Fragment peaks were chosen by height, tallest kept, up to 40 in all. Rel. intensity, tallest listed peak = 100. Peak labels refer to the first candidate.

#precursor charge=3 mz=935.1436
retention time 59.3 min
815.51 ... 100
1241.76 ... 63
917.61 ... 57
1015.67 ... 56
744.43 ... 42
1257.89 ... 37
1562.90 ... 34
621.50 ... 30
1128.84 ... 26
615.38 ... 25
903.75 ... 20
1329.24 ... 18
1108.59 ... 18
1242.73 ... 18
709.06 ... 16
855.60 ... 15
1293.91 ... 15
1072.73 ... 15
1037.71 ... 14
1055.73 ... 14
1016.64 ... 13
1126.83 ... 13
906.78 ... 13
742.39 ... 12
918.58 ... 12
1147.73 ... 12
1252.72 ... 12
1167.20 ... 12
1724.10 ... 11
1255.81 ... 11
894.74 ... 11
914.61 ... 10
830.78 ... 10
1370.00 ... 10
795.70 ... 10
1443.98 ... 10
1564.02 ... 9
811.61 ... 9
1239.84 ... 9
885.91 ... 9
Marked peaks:
903.75	y8
1241.76	y12
621.50	y12++
1370.00	y13
742.39	y14++
1147.73	b9
1562.90	b13
830.78	b14++
894.74	b16++
1293.91	b23++
1329.24	b24++
615.38	b4-H2O
709.06	b12-H2O++
885.91	y17++ or b16-H2O++
1242.73	y12 13C
1564.02	b13 13C
Possible peptides:
1. [Carbamidomethyl]-WLYLSENALSSLQPGALDDVENLAK: outside chance, 35%
Observed mass: 2802.409 Da

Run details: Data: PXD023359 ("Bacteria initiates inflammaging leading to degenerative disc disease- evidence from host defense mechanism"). The sample comes from Homo sapiens. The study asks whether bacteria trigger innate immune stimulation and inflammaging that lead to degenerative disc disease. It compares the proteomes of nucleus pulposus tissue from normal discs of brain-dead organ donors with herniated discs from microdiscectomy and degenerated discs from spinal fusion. The sample: clinical group: normal disc. The peptides result from digestion with trypsin. How were the spectra acquired? On LTQ Orbitrap Velos, using CID. Fragments were measured at unit resolution, so match them within 0.5 m/z.